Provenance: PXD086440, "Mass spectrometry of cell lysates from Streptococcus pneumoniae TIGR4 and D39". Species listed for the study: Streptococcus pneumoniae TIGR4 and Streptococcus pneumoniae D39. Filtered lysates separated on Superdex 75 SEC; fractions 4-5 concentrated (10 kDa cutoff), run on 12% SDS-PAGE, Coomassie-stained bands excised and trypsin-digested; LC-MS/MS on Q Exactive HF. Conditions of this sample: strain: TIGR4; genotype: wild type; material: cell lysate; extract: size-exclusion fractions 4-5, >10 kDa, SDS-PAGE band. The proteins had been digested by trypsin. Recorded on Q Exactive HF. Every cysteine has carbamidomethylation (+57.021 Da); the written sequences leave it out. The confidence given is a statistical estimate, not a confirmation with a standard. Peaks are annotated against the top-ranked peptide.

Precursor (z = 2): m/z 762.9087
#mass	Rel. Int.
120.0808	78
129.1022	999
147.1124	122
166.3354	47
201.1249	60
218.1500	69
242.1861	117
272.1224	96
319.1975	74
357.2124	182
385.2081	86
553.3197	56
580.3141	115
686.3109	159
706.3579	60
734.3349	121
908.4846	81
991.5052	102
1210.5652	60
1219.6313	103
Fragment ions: y1+ +K 147.1124 | y2+ +A 218.1500 | y3+ +T 319.1975 | y5+ +FN 580.3141 | y8+ +TNI 908.4846 | y12++ 706.3579 | b2+ +LK 242.1861 | b3+ +D 357.2124 | y1-H2O+ 129.1022 | y2-NH3+ 201.1249 | y11-CH4SO+ 1219.6313 | imm. F 120.0808
Best candidate: LKDIM[Oxidation]TNIFNTAK
Confidence: 0.99
Calculated mass: 1523.8018 Da; Mass error: +0.7 ppm; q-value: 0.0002; Order taken from the database: I4-M5, T6-I8, F9-N10